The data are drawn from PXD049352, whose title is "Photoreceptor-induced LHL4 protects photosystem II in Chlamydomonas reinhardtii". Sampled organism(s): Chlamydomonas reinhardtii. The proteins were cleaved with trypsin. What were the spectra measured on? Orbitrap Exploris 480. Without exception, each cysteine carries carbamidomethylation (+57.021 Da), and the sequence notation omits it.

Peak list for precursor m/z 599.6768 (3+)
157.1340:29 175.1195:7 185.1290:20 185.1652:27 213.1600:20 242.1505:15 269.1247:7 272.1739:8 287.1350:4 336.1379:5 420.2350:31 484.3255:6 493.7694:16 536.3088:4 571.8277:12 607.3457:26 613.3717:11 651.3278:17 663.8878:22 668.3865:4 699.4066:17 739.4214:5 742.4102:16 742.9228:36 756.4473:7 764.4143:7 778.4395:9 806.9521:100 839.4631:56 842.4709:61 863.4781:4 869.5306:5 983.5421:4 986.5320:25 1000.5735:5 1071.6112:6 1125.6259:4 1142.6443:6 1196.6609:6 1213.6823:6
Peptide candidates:
- IAGASALAAAMLAAVSRPR (99%)
Chemical formula: C77H137N25O22S
Calculated mass: 1796.0091 Da
Matched intensity: 63%
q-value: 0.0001
Protein match: CN hydrolase domain-containing protein (CHLRE_11g467717v5, A0A2K3D7T0)
Position in protein: 9-27
Species: Chlamydomonas reinhardtii
Measured neutral mass: 1796.009 Da
Peak annotations:
806.9521 → y17 2+
842.4709 → y18 2+
742.9228 → y15 2+
157.1340 → a2
607.3457 → y12 2+
663.8878 → y13 2+
185.1290 → b2
699.4066 → y14 2+
242.1505 → b3
571.8277 → y11 2+
778.4395 → y16 2+
272.1739 → y2
175.1195 → y1
756.4473 → y7
1071.6112 → y10
1142.6443 → y11
1196.6609 → y12-NH3
1213.6823 → y12
739.4214 → y7-NH3
869.5306 → y8
1000.5735 → y9
536.3088 → y10 2+
1125.6259 → y11-NH3
668.3865 → y6-NH3
287.1350 → internal AGAS
983.5421 → y9-NH3
Likely interfering peptide: LVFPEEVLPR (2+), giving b2 213.1600, y4 484.3255, y5 613.3717, y6 742.4102, y7 839.4631, y8 986.5320